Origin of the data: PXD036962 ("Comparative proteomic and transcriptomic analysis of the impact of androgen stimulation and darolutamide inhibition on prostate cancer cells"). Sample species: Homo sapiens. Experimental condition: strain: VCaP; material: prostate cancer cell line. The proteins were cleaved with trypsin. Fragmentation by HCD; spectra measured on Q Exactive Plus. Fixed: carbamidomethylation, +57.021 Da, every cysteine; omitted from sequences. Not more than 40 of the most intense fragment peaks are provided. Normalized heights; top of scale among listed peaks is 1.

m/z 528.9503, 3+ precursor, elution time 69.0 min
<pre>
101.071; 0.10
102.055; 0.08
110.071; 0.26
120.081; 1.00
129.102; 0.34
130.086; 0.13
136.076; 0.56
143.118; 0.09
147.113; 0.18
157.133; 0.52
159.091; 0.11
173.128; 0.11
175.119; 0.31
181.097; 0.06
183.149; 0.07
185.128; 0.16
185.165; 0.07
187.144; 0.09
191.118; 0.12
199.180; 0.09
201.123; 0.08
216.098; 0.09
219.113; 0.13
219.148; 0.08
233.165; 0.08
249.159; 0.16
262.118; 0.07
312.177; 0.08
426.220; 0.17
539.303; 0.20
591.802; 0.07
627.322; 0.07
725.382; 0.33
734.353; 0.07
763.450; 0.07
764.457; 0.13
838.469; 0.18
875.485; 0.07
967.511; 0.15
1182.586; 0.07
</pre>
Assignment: ALFASQELWLNHR (99%)
Modified residues: none
Formula: C73H109N21O19
Calculated monoisotopic mass: 1583.8209 Da
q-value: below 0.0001
Protein match: Zinc finger protein 574 (ZNF574, Q6ZN55)
Location: 133-145
Organism: Homo sapiens
Order not shown by the fragments: A1-L2, S5-Q6
Fragment matches: 120.08 Imm-F; 157.13 a2; 725.38 y5; 175.12 y1; 110.07 Imm-H; 539.30 y4; 838.47 y6; 426.22 y3; 185.13 b2; 967.51 y7; 219.11 int(FA); 191.12 int(FA-CO); 159.09 Imm-W; 101.07 Imm-Q; 216.10 int(SQ); 312.18 y2; 102.06 Imm-E; 627.32 y10(2+); 591.80 y9(2+)